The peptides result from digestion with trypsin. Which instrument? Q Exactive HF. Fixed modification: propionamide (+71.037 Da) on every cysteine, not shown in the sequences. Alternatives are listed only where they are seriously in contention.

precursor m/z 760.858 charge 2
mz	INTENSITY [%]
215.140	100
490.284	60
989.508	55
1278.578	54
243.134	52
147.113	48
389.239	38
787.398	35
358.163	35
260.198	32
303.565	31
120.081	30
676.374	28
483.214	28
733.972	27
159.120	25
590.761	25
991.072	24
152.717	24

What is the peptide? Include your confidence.
LEDCGQQWTELK
Assignment confidence: 99%

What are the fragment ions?
147.113 is y1; 260.198 is y2; 389.239 is y3; 490.284 is y4; 676.374 is y5; 989.508 is y8; 1278.578 is y10; 243.134 is b2; 358.163 is b3; 787.398 is y6-NH3; 215.140 is a2

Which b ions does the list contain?
b2 and b3.

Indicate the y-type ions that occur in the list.
y1, y2, y3, y4, y5, y8 and y10.